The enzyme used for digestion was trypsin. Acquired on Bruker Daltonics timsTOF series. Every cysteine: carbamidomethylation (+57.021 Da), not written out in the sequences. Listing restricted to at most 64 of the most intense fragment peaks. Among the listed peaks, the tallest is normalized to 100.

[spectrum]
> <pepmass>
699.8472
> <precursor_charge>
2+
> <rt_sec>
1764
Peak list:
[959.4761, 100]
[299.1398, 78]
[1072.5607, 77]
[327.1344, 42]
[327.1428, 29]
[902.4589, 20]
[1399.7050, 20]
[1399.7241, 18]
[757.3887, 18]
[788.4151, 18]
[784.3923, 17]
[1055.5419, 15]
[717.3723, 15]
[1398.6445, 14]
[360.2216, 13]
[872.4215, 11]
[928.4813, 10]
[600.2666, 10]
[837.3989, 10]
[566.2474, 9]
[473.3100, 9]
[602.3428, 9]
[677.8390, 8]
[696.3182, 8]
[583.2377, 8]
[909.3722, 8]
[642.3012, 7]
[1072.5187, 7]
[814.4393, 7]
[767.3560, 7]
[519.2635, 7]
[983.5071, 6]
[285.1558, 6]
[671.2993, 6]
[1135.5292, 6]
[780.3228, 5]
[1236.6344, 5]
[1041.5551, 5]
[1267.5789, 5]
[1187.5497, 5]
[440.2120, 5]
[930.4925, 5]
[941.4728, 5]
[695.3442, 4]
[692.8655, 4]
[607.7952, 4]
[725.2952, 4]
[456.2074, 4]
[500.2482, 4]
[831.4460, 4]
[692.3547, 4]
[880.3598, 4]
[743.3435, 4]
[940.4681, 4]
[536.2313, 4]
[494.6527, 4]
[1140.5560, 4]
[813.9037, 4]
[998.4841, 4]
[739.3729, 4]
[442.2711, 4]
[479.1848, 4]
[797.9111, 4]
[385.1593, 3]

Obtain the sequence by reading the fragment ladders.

A neutral mass of 1397.680 Da follows from the precursor at m/z 699.8472 with charge 2+.

y-ion series, C-terminus onward, starting at 19.018 (water plus a proton):
y(n) 360.2216: +341.2038 = an open gap
y(n) 473.3100: +113.0884 = L/I
y(n) 602.3428: +129.0328 = E
y(n) 717.3723: +115.0295 = D
y(n) 788.4151: +71.0428 = A
y(n) 902.4589: +114.0438 = N
y(n) 959.4761: +57.0172 = G
y(n) 1072.5607: +113.0846 = L/I
From the last y ion to the intact peptide (MH+): 326.13 = tentatively Y + Y

Start at 1.007 (a proton) and follow the b series from the N-terminus:
b2 327.1344: +326.1271 = tentatively Y + Y
b3 440.2120: +113.0776 = L/I

These singly charged ions give only part of the sequence: {326.1271}LGNADEL{341.2038}. L = Leu or Ile.

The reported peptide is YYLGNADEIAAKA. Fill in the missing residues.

The gap of 326.1271 is YY, calculated 326.127.
The gap of 341.2038 is AAKA, calculated 341.206.
Total: 1397.683 Da calculated, 1397.680 Da from the precursor.

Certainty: firm
Fragment ions: y4 = 360.2216, y5 = 473.3100, y6 = 602.3428, y7 = 717.3723, y8 = 788.4151, y9 = 902.4589, y10 = 959.4761, y11 = 1072.5607, b2 = 327.1344, b3 = 440.2120, y10-H2O = 941.4728, y11-NH3 = 1055.5419, b7-NH3 = 780.3228, b8-NH3 = 909.3722, a2 = 299.1398, int(LGN) = 285.1558